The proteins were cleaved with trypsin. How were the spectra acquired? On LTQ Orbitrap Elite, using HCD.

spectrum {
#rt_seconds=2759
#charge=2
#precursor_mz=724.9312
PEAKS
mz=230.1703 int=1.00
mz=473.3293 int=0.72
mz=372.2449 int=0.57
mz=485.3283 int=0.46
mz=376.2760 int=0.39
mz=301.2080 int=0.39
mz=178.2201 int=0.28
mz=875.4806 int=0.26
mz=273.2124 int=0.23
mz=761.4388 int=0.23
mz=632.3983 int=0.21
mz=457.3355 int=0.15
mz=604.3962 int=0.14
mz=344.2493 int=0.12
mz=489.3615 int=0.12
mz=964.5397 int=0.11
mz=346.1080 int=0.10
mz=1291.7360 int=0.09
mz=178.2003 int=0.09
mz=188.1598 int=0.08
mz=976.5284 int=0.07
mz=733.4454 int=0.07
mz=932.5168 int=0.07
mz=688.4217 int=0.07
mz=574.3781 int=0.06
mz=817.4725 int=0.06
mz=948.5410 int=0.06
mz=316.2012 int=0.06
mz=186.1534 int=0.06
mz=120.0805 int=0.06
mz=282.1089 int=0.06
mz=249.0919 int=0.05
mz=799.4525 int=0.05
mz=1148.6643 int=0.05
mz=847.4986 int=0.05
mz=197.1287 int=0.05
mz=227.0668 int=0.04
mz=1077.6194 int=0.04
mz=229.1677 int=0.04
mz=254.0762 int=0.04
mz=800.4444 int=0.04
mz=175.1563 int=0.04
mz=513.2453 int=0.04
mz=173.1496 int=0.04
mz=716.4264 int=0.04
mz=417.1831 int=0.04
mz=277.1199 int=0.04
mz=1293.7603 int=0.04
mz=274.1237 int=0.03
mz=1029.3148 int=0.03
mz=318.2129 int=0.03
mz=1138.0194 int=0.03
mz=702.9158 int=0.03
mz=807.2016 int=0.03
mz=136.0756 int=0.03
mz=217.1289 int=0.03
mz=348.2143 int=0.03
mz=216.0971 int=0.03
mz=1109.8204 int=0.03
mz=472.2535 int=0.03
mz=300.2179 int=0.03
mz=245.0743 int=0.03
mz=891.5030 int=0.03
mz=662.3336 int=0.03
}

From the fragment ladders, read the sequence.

The precursor sits at m/z 724.9312 with charge 2+, so the neutral mass is 1447.848 Da.

y series, reading in from the C-terminus, initial value water plus a proton (19.018):
y1 376.2760: +357.2582 = K(+229.16)
y2 473.3293: +97.0533 = P
y3 574.3781: +101.0488 = T
y4 688.4217: +114.0436 = N
y5 817.4725: +129.0508 = E
y6 964.5397: +147.0672 = F
y7 1077.6194: +113.0797 = L/I
y8 1148.6643: +71.0449 = A
Between the last y ion and the whole peptide (MH+): 300.19 = A with the terminal +229.16

The b ions, taken from the N-terminus, build up from a proton (1.007):
b1 301.2080: +300.2007 = A with the terminal +229.16
b2 372.2449: +71.0369 = A
b3 485.3283: +113.0834 = L/I
b4 632.3983: +147.0700 = F
b5 761.4388: +129.0405 = E
b6 875.4806: +114.0418 = N
b7 976.5284: +101.0478 = T
Remainder from the last b ion to MH+ minus water: 454.32 = a mass that would fit K(+229.16) + P

The peptide comes out as [+229.1629]-AALFENTPK[+229.1629], calculated mass 1447.844 Da. These steps cannot tell L from I.

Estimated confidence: near certain, 99%
Labelled peaks:
- 120.0805: imm. F
- 216.0971: int(NT)
- 230.1703: cleaved tag
- 273.2124: a(1)
- 277.1199: int(FE)
- 301.2080: b(1)
- 344.2493: a(2)
- 372.2449: b(2)
- 376.2760: y(1)
- 457.3355: a(3)
- 473.3293: y(2)
- 485.3283: b(3)
- 574.3781: y(3)
- 632.3983: b(4)
- 688.4217: y(4)
- 716.4264: prec-NH3++
- 733.4454: a(5)
- 761.4388: b(5)
- 799.4525: y(5)-H2O
- 800.4444: y(5)-NH3
- 817.4725: y(5)
- 875.4806: b(6)
- 948.5410: a(7)
- 964.5397: y(6)
- 976.5284: b(7)
- 1077.6194: y(7)
- 1148.6643: y(8)